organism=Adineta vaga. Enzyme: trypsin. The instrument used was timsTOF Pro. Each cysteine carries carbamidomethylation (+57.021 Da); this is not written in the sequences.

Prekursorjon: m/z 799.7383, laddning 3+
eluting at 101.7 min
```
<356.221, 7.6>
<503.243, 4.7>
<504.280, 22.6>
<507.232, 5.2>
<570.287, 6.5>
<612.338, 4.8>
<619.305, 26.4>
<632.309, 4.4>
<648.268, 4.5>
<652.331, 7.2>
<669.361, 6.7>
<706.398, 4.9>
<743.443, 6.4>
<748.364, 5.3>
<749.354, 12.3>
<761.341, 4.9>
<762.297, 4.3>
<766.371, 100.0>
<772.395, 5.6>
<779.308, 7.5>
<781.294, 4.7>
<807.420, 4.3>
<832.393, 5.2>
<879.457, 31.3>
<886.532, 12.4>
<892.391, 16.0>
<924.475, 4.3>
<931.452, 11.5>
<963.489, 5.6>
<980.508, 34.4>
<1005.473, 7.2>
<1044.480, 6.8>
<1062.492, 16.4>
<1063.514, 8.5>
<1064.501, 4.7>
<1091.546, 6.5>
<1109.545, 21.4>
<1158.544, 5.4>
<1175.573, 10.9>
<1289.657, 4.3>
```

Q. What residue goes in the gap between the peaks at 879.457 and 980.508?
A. The peaks are 101.051 apart, matching threonine (T) with residue mass 101.048.

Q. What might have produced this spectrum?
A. GLIDGNVDFMLIETIFDTANAK [secure]

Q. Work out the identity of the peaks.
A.
356.221 → internal-LIE
504.280 → y5
570.287 → b6
619.305 → y6
652.331 → b7-NH3
669.361 → b7
748.364 → y7-H2O
749.354 → y7-NH3
766.371 → y7
807.420 → y14^2+
879.457 → y8
931.452 → b9
963.489 → y9-NH3
980.508 → y9
1044.480 → b10-H2O
1062.492 → b10
1091.546 → y10-H2O
1109.545 → y10
1158.544 → b11-NH3
1175.573 → b11

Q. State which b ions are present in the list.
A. b6, b7, b9, b10 and b11.